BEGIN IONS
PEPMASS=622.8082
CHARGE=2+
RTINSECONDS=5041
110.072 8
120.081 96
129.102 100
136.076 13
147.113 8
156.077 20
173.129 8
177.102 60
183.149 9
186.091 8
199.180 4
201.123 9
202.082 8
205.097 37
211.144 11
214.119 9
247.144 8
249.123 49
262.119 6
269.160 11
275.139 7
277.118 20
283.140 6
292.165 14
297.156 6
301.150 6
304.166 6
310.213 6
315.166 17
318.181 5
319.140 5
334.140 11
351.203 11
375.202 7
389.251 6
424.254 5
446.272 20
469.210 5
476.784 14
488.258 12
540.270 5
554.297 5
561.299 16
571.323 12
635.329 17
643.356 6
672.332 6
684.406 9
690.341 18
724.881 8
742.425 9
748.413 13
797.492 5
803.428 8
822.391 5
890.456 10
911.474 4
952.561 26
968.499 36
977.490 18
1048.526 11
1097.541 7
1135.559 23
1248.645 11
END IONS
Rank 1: FEGYIFHGFK [near certain]
Chemical formula: C63H81N13O14
Theoretical neutral mass: 1243.6026 Da
Precursor error: -0.6 ppm
Matched intensity: 43%
Backbone bonds with an ion: 8 of 9
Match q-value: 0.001
Measured neutral mass: 1243.602 Da
Order not shown by the fragments: G8-F9
Fragment matches:
y1-18: 129.102
immonium F: 120.081
a2: 249.123
y8: 968.499
b2: 277.118
y5: 635.329
immonium Y: 136.076
y6: 748.413
y4: 488.258
b3: 334.140
y3: 351.203
y1: 147.113
immonium H: 110.072
y9: 1097.541
y9-18(2+): 540.270
y7: 911.474

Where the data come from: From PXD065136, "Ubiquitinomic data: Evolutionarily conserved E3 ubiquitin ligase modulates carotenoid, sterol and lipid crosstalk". Sample from Phaffia rhodozyma. Conditions of this sample: strain: CBS 6938; genotype: wild type; material: cells; time: 12 h culture; extract: K-ε-GG ubiquitin remnant peptide enrichment. Proteolysis: trypsin. MS2 spectra: HCD, acquired on Q Exactive HF-X.